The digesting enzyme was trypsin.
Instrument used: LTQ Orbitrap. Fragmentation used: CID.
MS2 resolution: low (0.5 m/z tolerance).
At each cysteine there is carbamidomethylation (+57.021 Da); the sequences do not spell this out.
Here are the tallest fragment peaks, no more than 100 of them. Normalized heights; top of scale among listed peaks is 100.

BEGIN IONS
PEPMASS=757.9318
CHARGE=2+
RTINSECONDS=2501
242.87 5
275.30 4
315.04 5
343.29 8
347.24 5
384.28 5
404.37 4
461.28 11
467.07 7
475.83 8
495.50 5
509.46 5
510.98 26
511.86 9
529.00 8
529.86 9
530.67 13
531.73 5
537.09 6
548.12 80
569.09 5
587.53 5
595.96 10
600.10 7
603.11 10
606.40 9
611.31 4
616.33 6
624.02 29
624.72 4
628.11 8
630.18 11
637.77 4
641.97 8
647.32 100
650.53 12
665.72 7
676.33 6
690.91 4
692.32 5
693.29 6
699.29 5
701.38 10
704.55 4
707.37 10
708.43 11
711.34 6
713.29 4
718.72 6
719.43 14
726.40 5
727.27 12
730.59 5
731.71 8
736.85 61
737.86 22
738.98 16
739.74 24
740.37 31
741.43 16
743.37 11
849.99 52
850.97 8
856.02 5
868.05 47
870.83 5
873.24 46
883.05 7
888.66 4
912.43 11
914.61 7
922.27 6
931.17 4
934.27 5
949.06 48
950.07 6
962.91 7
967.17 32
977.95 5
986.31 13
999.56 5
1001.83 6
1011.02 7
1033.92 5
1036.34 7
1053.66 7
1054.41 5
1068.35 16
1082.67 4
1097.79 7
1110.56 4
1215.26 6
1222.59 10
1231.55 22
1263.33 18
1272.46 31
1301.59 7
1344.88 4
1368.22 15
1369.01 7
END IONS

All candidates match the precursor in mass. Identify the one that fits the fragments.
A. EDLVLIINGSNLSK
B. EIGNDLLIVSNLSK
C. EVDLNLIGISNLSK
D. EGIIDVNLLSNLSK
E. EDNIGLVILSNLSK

B

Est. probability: 0.99
What each peak is: 242.87 [b2], 510.98 [b5-H2O], 529.00 [b5], 548.12 [y5], 624.02 [b6-H2O], 630.18 [y6-NH3], 641.97 [b6], 647.32 [y6], 868.05 [b8], 873.24 [y8], 967.17 [b9], 986.31 [y9], 1036.34 [b10-H2O], 1054.41 [b10], 1263.33 [b12-H2O], 1272.46 [y12]